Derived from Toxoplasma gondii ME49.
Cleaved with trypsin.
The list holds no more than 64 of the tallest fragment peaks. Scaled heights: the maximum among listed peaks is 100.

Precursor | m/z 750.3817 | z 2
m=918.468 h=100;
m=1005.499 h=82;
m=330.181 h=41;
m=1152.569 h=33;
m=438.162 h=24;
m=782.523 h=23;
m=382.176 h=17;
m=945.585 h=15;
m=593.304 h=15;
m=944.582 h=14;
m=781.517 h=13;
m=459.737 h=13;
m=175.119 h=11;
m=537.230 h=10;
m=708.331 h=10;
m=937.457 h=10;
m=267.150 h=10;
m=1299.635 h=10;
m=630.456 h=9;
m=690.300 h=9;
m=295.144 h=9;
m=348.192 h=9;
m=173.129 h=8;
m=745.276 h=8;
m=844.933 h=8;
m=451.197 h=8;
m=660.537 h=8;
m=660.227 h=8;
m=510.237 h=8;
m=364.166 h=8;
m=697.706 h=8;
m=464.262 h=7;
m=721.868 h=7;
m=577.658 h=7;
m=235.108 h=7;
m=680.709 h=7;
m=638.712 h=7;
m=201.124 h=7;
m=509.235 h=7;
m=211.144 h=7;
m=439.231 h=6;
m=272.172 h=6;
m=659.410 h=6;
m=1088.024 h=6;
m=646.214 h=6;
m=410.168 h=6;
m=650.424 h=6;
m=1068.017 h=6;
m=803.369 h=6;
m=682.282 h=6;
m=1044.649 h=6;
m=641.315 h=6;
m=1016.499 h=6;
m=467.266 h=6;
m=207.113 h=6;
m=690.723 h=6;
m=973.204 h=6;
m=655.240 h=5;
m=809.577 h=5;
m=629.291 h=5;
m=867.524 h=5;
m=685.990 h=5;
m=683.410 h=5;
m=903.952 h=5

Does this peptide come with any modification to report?
No modification to report.

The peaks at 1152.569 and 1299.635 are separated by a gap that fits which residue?
Taking the difference yields 147.066, in agreement with phenylalanine (F), residue mass 147.068.

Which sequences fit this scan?
LSFFSPLDEAAFR
Match confidence: 0.99

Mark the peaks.
173.129,a2+
175.119,y1+
201.124,b2+
207.113,int SF-CO
211.144,int PL
235.108,int SF
267.150,int FF-CO
295.144,int FF
330.181,b3-H2O+
348.192,b3+
364.166,int SFF-H2O
382.176,int SFF
459.737,y8++
464.262,y4+
593.304,y5+
641.315,y11-H2O++
708.331,y6+
918.468,y8+
1005.499,y9+
1152.569,y10+
1299.635,y11+

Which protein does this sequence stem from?
UBA/TS-N domain-containing protein (TGME49_232180, S8F601), residues 1392 to 1404.

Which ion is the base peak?
m/z 918.468, ion y8+, the last 8 residues (PLDEAAFR), charge 1+.

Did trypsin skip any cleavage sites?
Missed cleavages: none.